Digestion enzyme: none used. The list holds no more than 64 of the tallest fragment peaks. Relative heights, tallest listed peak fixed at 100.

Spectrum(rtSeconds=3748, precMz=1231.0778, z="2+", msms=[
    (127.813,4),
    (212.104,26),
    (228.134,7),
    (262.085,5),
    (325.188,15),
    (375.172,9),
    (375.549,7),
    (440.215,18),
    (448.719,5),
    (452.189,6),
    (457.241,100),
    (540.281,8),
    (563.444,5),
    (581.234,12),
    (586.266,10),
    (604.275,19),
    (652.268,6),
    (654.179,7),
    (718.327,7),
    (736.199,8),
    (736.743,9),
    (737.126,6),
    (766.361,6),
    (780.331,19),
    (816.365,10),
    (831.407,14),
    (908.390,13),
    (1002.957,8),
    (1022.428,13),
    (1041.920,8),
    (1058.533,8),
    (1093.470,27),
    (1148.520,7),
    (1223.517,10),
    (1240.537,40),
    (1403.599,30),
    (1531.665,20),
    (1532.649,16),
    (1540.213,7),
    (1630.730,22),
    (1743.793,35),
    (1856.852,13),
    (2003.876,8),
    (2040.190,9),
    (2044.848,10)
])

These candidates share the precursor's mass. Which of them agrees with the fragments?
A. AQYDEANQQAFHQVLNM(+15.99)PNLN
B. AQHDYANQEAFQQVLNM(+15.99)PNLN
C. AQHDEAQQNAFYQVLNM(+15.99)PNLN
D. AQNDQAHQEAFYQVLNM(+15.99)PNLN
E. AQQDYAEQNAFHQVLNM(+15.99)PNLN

Answer C: AQHDEAQQNAFYQVLNM(+15.99)PNLN. Matched ions (b and y): 10 for A, 11 for B, 18 for C, 13 for D and 10 for E.

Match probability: 99%
Annotation: y4 457.241, b11 1240.537, b15 1743.793, b12 1403.599, b10 1093.470, int PN 212.104, b14 1630.730, b13 1531.665, b7 780.331, y5 604.275, y4-NH3 440.215, int PNL 325.188, y7 831.407, b8 908.390, b9 1022.428, b5 581.234, b11-NH3 1223.517, int LNM(+15.99) 375.172, b17^2 1002.957, y5-CH4SO 540.281, y9 1058.533, y2-H2O 228.134, y6 718.327, b6 652.268, b4 452.189, int NM(+15.99) 262.085